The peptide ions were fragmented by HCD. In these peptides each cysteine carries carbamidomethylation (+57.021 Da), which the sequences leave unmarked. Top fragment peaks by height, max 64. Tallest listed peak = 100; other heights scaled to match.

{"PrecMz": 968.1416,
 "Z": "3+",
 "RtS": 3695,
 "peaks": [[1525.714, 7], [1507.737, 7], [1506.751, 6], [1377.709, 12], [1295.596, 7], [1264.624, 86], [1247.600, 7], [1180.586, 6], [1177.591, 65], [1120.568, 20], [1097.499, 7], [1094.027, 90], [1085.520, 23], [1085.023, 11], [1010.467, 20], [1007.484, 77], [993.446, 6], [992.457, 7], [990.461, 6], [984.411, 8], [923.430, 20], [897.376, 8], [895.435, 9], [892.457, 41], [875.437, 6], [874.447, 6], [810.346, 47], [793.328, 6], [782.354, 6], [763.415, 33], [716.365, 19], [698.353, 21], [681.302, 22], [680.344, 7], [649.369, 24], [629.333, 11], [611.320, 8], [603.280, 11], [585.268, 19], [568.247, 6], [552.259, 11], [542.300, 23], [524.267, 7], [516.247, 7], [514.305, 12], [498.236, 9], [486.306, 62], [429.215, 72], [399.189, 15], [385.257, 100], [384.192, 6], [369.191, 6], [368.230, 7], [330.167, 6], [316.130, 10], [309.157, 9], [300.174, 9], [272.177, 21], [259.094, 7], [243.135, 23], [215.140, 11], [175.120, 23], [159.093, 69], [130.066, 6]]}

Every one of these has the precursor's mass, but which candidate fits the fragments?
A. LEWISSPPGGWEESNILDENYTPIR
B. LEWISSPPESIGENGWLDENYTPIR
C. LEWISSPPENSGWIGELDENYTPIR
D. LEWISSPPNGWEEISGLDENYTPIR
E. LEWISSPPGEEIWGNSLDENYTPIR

Option D: LEWISSPPNGWEEISGLDENYTPIR.

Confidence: 99%
Fragment assignments:
175.120  y1
385.257  y3
486.306  y4
649.369  y5
763.415  y6
892.457  y7
1007.484  y8
1120.568  y9
1177.591  y10
1264.624  y11
1377.709  y12
1506.751  y13
1094.027  y19++
243.135  b2
429.215  b3
542.300  b4
629.333  b5
716.365  b6
1525.714  b13
368.230  y3-NH3
874.447  y7-H2O
875.437  y7-NH3
990.461  y8-NH3
1247.600  y11-NH3
1085.023  y19-H2O++
1085.520  y19-NH3++
611.320  b5-H2O
698.353  b6-H2O
215.140  a2
514.305  a4
259.094  EE internal
272.177  WI-CO internal
300.174  WI internal
309.157  PPN internal
316.130  EW internal
330.167  EIS internal
516.247  EWIS internal
552.259  PPNGW internal
681.302  PPNGWE internal
159.093  imm(W)